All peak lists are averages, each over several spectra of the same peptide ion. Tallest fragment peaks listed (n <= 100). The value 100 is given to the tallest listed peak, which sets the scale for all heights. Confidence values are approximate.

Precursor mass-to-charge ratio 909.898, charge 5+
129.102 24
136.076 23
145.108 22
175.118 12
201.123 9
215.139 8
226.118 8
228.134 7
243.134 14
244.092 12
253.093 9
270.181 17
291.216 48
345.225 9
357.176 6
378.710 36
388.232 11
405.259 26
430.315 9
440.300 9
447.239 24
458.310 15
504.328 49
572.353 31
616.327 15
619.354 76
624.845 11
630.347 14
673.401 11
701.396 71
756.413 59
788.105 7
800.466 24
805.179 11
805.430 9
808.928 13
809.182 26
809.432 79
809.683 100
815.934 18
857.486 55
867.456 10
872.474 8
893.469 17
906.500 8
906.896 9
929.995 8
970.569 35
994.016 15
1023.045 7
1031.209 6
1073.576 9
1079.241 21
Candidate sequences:
1. (+144.10)-LSINEVGLLIDPMK(+144.10)DEELK(+144.10)ELEINEILEHHDVNK(+144.10) | confident
Source protein: Endoplasmic reticulum-resident calcium binding protein (ERC, Q8IIR7) | Species: Plasmodium falciparum
Peaks accounted for: {"145.108": "tag ion", "201.123": "internal-SI", "215.139": "internal-EL-CO", "228.134": "internal-IN", "243.134": "internal-EL", "244.092": "internal-NE", "253.093": "internal-HD", "270.181": "internal-VGL", "291.216": "y1", "345.225": "b2", "357.176": "internal-INE", "378.710": "y5++", "388.232": "y2-NH3", "405.259": "y2", "430.315": "a3", "440.300": "b3-H2O", "447.239": "y6++", "458.310": "b3", "504.328": "y3", "572.353": "b4", "616.327": "y14+++", "619.354": "y4", "624.845": "y9++", "673.401": "a5", "701.396": "b5", "756.413": "y5", "800.466": "b6", "857.486": "b7", "867.456": "y13++", "893.469": "y6", "970.569": "b8"}

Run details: The sample material stems from Plasmodium falciparum. Fragmented by HCD.